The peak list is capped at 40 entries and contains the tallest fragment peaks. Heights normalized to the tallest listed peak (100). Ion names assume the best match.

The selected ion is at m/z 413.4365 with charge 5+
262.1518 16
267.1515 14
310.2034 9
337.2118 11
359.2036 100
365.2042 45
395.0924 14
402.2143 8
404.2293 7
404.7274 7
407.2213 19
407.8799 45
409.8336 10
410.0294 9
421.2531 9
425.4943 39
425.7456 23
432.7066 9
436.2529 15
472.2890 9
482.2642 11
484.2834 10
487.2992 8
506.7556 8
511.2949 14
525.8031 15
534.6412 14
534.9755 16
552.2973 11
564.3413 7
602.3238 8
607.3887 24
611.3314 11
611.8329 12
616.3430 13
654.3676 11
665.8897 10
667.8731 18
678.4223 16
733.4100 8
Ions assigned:
- 359.20: y3
- 365.20: b3
- 667.87: b12^2+
- 534.98: y14^3+ iso1
- 262.15: y2
- 267.15: b5^2+
- 534.64: y14^3+
- 616.34: y5
- 611.83: b11^2+ iso1
- 611.33: b11^2+
- 552.30: y9^2+
- 337.21: a3
- 409.83: p-H2O^5+
- 472.29: y8^2+
- 410.03: p-NH3^5+
- 602.32: b6-H2O
- 487.30: y4
- 733.41: b7
First choice: ARHPASLKVC[Carbamidomethyl]TLLEKPSR
Conf.: almost certain
PTMs: carbamidomethylation on C10
Chemical formula: C89H155N29O25S
Calculated monoisotopic mass: 2062.1470 Da
Bond coverage: 12 of 17
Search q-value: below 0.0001

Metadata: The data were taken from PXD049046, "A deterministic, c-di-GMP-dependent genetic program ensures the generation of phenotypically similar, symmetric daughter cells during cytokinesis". Sample organism: Myxococcus xanthus. Recorded for this sample: material: cells; treatment: biotin 100 µM and cephalexin 35 µg/ml; time: 4 h; medium: 1% CTT liquid medium; extract: streptavidin enrichment of biotinylated proteins, on-bead tryptic digest. Cleavage enzyme: trypsin. Acquired on Orbitrap Exploris 480 with HCD.